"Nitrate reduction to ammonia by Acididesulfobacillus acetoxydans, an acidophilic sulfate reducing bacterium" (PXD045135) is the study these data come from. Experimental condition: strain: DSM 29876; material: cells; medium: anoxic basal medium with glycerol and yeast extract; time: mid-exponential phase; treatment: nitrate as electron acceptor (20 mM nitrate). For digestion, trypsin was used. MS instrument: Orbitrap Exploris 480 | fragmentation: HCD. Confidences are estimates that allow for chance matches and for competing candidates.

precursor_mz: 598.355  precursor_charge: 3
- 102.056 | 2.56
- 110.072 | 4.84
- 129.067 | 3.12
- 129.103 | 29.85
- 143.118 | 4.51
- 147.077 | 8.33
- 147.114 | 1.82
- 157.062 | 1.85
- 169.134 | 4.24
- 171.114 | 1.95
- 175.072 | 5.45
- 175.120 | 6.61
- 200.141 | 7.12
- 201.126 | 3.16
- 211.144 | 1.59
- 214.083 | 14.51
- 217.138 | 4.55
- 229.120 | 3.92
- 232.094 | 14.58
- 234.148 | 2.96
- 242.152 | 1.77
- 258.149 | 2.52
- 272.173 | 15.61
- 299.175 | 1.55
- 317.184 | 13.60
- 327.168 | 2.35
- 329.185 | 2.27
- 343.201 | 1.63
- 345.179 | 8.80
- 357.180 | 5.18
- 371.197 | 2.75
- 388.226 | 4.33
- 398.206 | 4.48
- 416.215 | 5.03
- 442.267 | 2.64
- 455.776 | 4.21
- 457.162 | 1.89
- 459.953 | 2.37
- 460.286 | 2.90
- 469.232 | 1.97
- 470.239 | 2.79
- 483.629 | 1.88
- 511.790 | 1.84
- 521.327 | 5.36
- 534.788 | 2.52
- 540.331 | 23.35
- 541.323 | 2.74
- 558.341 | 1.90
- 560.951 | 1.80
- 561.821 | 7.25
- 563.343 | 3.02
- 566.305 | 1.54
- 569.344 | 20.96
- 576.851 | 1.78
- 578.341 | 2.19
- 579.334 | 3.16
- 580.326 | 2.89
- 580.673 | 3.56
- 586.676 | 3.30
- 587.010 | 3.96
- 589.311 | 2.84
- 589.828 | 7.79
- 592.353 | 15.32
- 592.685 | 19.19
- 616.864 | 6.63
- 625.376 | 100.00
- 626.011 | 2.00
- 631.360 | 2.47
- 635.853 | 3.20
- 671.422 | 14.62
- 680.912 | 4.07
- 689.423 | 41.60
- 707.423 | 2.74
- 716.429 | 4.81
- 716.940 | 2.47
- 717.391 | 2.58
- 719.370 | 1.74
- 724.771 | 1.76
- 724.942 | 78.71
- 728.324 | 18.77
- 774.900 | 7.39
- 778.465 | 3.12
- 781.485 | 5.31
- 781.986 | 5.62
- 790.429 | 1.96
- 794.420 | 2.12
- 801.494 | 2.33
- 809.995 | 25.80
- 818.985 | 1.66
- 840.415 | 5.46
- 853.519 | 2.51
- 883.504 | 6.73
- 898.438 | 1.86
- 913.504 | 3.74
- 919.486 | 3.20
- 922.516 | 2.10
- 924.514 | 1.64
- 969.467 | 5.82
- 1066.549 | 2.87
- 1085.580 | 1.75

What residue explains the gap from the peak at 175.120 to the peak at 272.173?
Gap: 97.053 | Match: proline (P) | Residue mass: 97.053

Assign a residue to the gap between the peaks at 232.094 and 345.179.
Observed 113.085, residue mass 113.084, matched to leucine or isoleucine (L/I).

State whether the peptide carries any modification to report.
No.

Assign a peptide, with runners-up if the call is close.
SSGLAKPLRPDLGTKPR
Probability: 0.99

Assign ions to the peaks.
143.118 (int. GL-CO) | 147.077 (a2) | 157.062 (b2-H2O) | 171.114 (int. GL) | 175.072 (b2) | 175.120 (y1) | 200.141 (int. AK) | 201.126 (int. DL-CO) | 211.144 (int. PL) | 214.083 (b3-H2O) | 229.120 (int. DL) | 232.094 (b3) | 242.152 (int. GLA) | 258.149 (int. SGL) | 272.173 (y2) | 317.184 (a4) | 327.168 (b4-H2O) | 329.185 (int. SGLA) | 345.179 (b4) | 398.206 (b5-H2O) | 416.215 (b5) | 455.776 (b9++) | 511.790 (y9-NH3++) | 521.327 (y14+++) | 540.331 (y5-H2O) | 558.341 (y5) | 561.821 (b11++) | 569.344 (y16+++) | 576.851 (y10++) | 592.353 (p-H2O+++) | 592.685 (p-NH3+++) | 616.864 (y11-NH3++) | 625.376 (y11++) | 671.422 (y6) | 680.912 (y12-NH3++) | 689.423 (y12++) | 716.429 (y13-NH3++) | 724.942 (y13++) | 781.485 (y14++) | 781.986 (y14++ M+1) | 809.995 (y15++) | 853.519 (y16++) | 883.504 (y8)